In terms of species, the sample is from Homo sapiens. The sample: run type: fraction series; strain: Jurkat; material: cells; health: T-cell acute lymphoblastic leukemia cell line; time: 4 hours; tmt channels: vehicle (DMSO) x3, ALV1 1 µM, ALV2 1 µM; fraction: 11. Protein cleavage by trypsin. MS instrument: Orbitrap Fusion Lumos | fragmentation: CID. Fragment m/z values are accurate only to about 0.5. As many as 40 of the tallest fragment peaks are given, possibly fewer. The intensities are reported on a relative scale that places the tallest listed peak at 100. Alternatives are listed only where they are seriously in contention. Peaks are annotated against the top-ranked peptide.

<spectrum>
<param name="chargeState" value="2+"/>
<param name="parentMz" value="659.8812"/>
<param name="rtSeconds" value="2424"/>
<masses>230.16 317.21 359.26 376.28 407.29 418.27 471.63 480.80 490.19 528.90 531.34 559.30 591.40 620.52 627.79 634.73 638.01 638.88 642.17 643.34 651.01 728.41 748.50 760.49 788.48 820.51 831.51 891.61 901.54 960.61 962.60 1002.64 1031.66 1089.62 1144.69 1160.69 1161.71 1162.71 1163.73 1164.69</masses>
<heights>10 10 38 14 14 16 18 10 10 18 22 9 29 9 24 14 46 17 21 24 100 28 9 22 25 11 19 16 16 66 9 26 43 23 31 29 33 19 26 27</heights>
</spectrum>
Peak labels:
m/z 359.26: y3+
m/z 559.30: y5+
m/z 788.48: y7+
m/z 901.54: y8+
m/z 1002.64: y9+
m/z 317.21: b1+
m/z 418.27: b2+
m/z 531.34: b3+
m/z 760.49: b5+
m/z 831.51: b6+
m/z 960.61: b7+
m/z 1031.66: b8+
m/z 1144.69: b9+
m/z 643.34: y6-NH3+
m/z 651.01: p-H2O++
Match: [+229.1629]-STIQTAEALR
How sure: confident, 99%
Elemental formula: C53[13C]4H100N15[15N]O19 | Source protein: 6-phosphofructo-2-kinase/fructose-2,6-bisphosphatase 3 (PFKFB3, Q16875) | Neutral mass: 1317.748 Da